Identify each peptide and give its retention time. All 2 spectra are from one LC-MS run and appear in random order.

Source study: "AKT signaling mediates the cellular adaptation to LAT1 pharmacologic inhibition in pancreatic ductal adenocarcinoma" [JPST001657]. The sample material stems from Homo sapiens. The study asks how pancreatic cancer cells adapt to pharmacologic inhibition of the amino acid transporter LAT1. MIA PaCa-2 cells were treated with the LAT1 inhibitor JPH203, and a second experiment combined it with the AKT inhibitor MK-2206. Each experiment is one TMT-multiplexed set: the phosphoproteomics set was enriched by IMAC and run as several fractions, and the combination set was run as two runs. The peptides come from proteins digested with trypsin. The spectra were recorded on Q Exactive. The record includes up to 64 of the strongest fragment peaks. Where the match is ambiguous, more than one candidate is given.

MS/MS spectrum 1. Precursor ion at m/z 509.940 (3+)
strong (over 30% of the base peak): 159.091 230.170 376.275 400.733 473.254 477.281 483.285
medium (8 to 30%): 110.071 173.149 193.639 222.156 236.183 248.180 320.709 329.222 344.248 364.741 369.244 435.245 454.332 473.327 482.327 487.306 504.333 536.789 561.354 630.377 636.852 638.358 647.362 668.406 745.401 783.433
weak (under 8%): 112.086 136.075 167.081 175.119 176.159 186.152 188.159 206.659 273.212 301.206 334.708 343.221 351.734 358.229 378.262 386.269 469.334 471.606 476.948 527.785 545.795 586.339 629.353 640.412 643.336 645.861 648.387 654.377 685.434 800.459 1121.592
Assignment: (tmt)-RLWDS(ph)GQK(tmt)
P(correct): 99%
Interpreted peaks:
y1: 376.275
y2: 504.333
y3: 561.354
b1: 386.269
b1^2: 193.639
b3: 685.434
b3^2: 343.221
b4: 800.459
b4^2: 400.733
y2-17: 487.306
y4-98: 630.377
y5-98: 745.401
b2-17: 482.327
b3-17: 668.406
b3-17^2: 334.708
b4-17: 783.433
b5-98^2: 435.245
b7-98^2: 527.785
prec-98^3: 477.281
immonium R-17: 112.086
immonium W: 159.091
intact tag: 230.170
Recorded at 58.0 min

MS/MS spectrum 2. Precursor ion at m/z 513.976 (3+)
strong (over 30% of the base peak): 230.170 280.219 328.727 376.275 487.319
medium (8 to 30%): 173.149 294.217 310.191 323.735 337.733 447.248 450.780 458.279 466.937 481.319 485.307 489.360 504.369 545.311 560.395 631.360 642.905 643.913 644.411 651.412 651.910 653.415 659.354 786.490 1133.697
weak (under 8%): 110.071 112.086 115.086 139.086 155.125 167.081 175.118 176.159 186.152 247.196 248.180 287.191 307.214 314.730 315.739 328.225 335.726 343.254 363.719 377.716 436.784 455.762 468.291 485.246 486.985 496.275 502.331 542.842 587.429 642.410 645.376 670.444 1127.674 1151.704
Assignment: (tmt)-K(tmt)S(ph)PEALK(tmt)
P(correct): 99%
Interpreted peaks:
y1: 376.275
y2: 489.360
y3: 560.395
y5: 786.490
b1: 587.429
b1^2: 294.217
b2^2: 377.716
b2-98^2: 328.727
prec-98^3: 481.319
intact tag: 230.170
Recorded at 52.2 min